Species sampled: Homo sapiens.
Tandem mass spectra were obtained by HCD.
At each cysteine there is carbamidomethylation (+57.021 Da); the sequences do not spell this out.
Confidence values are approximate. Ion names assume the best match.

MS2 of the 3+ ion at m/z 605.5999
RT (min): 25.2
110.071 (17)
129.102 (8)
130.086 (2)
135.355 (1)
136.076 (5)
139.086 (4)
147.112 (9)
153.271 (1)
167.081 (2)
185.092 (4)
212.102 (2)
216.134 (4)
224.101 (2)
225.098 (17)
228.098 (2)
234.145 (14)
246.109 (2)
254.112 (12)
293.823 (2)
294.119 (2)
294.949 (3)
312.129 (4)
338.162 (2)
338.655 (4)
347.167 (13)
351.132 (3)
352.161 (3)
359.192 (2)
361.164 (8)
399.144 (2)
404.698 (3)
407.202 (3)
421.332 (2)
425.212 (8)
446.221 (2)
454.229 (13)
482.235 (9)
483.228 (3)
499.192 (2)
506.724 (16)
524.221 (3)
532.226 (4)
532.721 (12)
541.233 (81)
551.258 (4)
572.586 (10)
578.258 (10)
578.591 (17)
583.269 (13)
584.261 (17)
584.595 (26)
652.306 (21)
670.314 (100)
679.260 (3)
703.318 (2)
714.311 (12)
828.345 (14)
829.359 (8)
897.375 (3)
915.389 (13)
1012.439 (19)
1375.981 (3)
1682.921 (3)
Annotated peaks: 147.112 y1 +K, 234.145 y2 +S, 454.229 y4 +GY, 583.269 y5 +E, 714.311 y6 +M, 828.345 y7 +N, 915.389 y8 +S, 1012.439 y9 +P, 506.724 y9^2, 225.098 b2 +HS, 312.129 b3 +S, 425.212 b4 +L, 482.235 b5 +G, 129.102 y1-H2O, 130.086 y1-NH3, 216.134 y2-H2O, 897.375 y8-H2O, 541.233 y10-H2O^2, 294.119 b3-H2O, 407.202 b4-H2O, 551.258 b6-H2O, 652.306 b7-CH4SO, 584.261 precursor-CH4SO^3, 167.081 int SP-H2O, 185.092 int SP, 110.071 imm(H), 136.076 imm(Y), 584.595 precursor-CH4SO^3 iso1
Interpretation: HSSLGSM[Oxidation]SPSNMEGYSK [high]
Modified residues: oxidation on M7
Chemical formula: C73H115N21O29S2
Mass error: +9.2 ppm
Share of listed intensity explained: 58%
Cleavages seen: 12 of 16
Species: Homo sapiens
Measured neutral mass: 1813.778 Da